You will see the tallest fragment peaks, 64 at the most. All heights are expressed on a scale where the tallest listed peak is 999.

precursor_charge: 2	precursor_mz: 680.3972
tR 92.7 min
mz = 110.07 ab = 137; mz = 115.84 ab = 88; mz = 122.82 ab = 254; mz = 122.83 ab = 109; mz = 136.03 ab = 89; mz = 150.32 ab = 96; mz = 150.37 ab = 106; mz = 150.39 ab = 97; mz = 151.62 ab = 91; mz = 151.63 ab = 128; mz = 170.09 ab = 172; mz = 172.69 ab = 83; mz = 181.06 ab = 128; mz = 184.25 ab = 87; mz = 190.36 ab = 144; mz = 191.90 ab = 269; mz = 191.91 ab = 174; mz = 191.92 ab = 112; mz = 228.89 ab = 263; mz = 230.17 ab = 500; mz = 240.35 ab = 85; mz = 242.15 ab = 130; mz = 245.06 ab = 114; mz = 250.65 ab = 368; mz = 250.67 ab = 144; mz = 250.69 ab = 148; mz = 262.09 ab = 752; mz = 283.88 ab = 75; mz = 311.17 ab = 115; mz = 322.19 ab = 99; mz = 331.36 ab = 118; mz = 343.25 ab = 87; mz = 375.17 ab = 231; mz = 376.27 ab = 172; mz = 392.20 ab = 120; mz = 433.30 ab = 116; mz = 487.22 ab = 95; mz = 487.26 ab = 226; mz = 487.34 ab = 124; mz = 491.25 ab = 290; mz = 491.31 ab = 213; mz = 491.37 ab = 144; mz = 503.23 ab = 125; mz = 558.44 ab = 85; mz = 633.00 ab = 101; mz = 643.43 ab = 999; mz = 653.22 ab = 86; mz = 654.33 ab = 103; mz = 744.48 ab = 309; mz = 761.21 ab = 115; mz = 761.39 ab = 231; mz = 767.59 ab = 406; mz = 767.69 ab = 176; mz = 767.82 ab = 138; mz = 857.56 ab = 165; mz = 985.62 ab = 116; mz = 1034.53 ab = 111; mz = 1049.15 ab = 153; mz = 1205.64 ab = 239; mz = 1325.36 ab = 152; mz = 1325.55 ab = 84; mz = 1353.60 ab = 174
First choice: NM(ox)LQLTPLGK(tmt)
Certainty: firm
Mods: oxidation on M2 and a TMT 6/10/11-plex tag on K10
Formula: C57[13C]4H107N14[15N]O17S
Error: +0.3 ppm
Bond coverage: 7 of 9
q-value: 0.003
Source protein: MarR family transcriptional regulator (BWR10_03455, A0A0E3D1S0)
Species: Lacticaseibacillus rhamnosus
Stretches of unproven order: N1-M2, P7-L8
Fragment matches: 376.27 is y1, 433.30 is y2, 643.43 is y4, 744.48 is y5, 857.56 is y6, 985.62 is y7, 262.09 is b2, 375.17 is b3, 503.23 is b4, 245.06 is b2-NH3, 311.17 is b3-CH4SO, 230.17 is tag ion

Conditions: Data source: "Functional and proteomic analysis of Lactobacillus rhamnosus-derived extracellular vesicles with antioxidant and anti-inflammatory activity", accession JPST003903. The sample is from Lacticaseibacillus rhamnosus. Recorded for this sample: strain: BS-Pro-8 (KCTC 15876BP); material: bacterial vesicles (extracellular vesicles and cell-derived vesicles, pooled); method: TMT 6-plex, nano-LC C18, Orbitrap Exploris 480; tmt channels: extracellular vesicles and cell-derived vesicles. The digestion used trypsin. The spectra were recorded with HCD fragmentation.